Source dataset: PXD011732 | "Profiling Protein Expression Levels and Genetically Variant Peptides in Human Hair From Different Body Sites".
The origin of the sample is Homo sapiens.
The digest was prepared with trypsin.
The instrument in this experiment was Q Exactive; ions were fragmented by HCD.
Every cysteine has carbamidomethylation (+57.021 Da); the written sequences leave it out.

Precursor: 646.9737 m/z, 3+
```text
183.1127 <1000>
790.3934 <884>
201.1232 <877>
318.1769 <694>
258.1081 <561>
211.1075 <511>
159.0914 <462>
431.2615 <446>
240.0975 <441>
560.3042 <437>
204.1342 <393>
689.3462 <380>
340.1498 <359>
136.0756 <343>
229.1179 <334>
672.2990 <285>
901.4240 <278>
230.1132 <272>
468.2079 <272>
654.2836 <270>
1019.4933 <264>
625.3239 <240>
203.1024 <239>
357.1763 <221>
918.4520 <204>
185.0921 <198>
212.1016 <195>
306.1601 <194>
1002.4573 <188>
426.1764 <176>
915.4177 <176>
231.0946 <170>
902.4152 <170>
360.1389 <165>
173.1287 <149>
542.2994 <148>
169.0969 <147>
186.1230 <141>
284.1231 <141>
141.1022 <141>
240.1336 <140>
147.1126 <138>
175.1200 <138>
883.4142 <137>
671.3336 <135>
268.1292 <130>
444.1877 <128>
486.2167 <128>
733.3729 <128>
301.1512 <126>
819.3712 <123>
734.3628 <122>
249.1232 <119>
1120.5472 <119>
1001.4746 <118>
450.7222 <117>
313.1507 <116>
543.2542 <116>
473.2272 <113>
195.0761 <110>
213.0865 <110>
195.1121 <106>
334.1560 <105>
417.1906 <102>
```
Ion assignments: no assignments
Hits: unassigned
Measured neutral mass: 1937.899 Da